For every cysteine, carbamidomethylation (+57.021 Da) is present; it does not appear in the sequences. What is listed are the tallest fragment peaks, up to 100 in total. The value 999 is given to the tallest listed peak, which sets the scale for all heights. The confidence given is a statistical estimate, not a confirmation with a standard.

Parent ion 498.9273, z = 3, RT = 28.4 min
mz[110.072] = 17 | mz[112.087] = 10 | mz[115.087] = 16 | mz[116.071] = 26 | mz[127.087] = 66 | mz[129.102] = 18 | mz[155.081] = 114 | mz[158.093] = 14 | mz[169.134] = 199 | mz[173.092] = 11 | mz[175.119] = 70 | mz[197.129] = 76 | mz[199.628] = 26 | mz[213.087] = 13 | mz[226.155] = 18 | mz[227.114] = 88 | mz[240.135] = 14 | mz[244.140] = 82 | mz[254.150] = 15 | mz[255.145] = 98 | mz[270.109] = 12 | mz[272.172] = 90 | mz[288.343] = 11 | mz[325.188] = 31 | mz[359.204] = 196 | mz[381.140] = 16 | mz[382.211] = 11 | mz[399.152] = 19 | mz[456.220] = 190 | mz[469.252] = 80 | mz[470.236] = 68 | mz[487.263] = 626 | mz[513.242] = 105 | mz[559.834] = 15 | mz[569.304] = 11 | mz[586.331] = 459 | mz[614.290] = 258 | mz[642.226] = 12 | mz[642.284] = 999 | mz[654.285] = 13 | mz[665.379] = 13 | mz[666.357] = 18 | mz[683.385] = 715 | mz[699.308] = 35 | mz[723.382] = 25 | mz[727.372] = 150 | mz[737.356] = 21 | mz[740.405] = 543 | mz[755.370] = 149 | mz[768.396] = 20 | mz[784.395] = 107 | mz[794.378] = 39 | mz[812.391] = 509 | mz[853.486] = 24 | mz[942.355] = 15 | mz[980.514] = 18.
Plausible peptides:
#1 SRPDGELGPVQSPR, near certain, 99%
PTMs: none
Molecular formula: C62H103N21O22
Bonds covered: 11 of 13
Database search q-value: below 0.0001
Order not shown by the fragments: S1-R2, P3-D4
Fragment matches: 112.087 [imm(R-NH3)], 127.087 [int(GP-CO)], 155.081 [int(GP)], 158.093 [y1-NH3], 169.134 [int(PV-CO)], 175.119 [y1], 197.129 [int(PV)], 213.087 [int(PD)], 227.114 [b2-NH3], 244.140 [b2], 254.150 [int(GPV)], 255.145 [y2-NH3], 270.109 [int(PDG)], 272.172 [y2], 325.188 [int(PVQ)], 359.204 [y3], 382.211 [int(GPVQ)], 399.152 [int(PDGE)], 456.220 [b4], 469.252 [y4-H2O], 470.236 [y4-NH3], 487.263 [y4], 513.242 [b5], 569.304 [y5-NH3], 586.331 [y5], 614.290 [a6], 642.284 [b6], 665.379 [y6-H2O], 666.357 [y6-NH3], 683.385 [y6], 723.382 [y7-NH3], 727.372 [a7], 737.356 [b7-H2O], 740.405 [y7], 755.370 [b7], 784.395 [a8], 794.378 [b8-H2O], 812.391 [b8], 853.486 [y8]

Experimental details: Taxon: Schistosoma mansoni. Proteolytic enzyme: trypsin.